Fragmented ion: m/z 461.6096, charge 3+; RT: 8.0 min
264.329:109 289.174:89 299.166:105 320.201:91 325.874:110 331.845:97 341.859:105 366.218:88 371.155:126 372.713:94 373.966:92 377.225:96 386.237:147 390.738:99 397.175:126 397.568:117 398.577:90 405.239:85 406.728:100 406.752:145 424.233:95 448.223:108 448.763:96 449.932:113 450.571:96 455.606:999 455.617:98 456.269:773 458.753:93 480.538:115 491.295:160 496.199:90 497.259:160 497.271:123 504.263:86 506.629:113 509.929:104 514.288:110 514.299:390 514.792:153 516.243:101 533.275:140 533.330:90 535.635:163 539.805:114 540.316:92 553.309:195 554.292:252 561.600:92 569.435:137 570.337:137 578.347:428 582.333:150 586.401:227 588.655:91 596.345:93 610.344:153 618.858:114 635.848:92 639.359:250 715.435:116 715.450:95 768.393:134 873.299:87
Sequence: QVKGTGPEGRIIK
Posterior probability: 99%
Mods: none | Calculated monoisotopic mass: 1381.8041 Da | Mass error: +2.0 ppm | Matched intensity: 35% | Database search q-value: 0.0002 | Protein match: Dihydrolipoyllysine-residue acetyltransferase component of pyruvate dehydrogenase complex, mitochondrial (Dlat, Q8BMF4) | Position in protein: 369-381 | Measured neutral mass: 1381.807 Da | Residues whose order the peaks leave open: Q1-V2, K3-T5, G9-I12
Identified fragments:
| m/z | ion |
|---|---|
| 386.237 | internal VKGT |
| 406.752 | y_7²⁺ |
| 455.606 | parent-H2O³⁺ |
| 497.259 | b_10-NH3²⁺ |
| 497.271 | b_5-NH3 |
| 514.299 | b_5 |
| 553.309 | b_6-H2O |
| 554.292 | b_6-NH3 |
| 578.347 | y_11²⁺ |
| 586.401 | y_5 |
| 610.344 | b_12-NH3²⁺ |
| 618.858 | b_12²⁺ |
| 715.450 | y_6 |

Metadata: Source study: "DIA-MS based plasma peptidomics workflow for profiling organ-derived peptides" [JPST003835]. This sample is of Mus musculus origin. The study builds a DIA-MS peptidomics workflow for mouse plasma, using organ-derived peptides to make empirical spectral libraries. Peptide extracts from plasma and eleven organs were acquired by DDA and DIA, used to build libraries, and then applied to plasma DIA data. Conditions of this sample: material: kidney; extract: endogenous peptide extract. Take into account that no protease digestion was applied to these peptides. The instrument was timsTOF HT.